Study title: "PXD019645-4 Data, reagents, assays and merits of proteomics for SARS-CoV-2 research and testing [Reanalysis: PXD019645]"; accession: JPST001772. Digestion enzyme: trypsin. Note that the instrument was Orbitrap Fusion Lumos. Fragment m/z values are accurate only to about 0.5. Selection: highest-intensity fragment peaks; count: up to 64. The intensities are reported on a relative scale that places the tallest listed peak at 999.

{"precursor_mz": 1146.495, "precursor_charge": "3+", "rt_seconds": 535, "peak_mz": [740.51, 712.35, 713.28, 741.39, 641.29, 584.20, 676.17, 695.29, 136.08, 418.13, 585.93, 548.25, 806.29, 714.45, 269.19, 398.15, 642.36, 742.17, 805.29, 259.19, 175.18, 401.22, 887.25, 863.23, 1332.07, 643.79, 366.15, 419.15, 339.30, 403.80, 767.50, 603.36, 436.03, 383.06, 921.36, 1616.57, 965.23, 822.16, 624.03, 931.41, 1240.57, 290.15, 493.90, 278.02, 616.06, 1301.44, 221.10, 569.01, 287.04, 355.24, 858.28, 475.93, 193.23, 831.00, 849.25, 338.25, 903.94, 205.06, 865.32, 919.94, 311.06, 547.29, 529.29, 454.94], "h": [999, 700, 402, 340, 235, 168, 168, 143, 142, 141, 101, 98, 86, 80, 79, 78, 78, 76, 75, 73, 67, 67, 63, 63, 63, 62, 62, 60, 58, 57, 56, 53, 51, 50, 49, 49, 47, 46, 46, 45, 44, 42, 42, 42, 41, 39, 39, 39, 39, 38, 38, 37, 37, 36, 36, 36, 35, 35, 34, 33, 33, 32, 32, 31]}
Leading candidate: RAGLGEGVPPGNYGNYGYANSGYSAC[Carbamidomethyl]EEENER, 90%
Modified residues: carbamidomethylation on C26 | Theoretical neutral mass: 3436.4651 Da | Bonds covered: 11 of 31 | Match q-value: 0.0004
Peak labels: 136.08 = immonium Y, 175.18 = y1+, 287.04 = y2-NH3+, 398.15 = b4+, 401.22 = y3-NH3+, 418.13 = y3+, 547.29 = y4+, 584.20 = b6+, 641.29 = b7+, 642.36 = b7+ iso1, 643.79 = y10++, 676.17 = y5+, 712.35 = a8+, 740.51 = b8+, 741.39 = b8+ iso1, 805.29 = y6+, 965.23 = y7+